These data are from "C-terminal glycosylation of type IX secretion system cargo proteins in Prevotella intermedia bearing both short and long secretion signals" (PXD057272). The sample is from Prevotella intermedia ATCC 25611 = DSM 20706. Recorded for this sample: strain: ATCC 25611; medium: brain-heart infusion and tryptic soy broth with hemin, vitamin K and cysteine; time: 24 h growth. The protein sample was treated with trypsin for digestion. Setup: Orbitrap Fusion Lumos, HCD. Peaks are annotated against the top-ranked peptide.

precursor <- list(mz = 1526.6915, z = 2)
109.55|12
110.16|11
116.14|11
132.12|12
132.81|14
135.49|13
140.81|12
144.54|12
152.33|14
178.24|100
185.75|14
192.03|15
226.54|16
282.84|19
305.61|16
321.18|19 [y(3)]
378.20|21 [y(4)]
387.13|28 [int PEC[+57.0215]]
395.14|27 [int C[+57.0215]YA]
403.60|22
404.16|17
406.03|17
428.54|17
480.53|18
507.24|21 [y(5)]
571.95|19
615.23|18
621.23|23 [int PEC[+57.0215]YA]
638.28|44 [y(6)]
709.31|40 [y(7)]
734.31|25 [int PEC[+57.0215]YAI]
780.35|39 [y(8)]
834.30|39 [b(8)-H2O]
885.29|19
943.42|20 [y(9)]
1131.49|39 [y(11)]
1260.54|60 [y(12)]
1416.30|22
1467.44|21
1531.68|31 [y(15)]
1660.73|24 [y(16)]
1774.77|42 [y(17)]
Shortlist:
1) GSSPEC[+57.0215]YAISLLNEGTIETSYAAMEGSSK: probable, 90%
Modifications: carbamidomethylation on C6
Theoretical neutral mass: 3051.3689 Da
Precursor mass error: -0.1 ppm
Matched intensity: 53%
Bonds covered: 12 of 28
Precursor neutral mass: 3051.368 Da
Residues the ladder does not order: G1-L12, G15-I17, T19-S20, S27-K29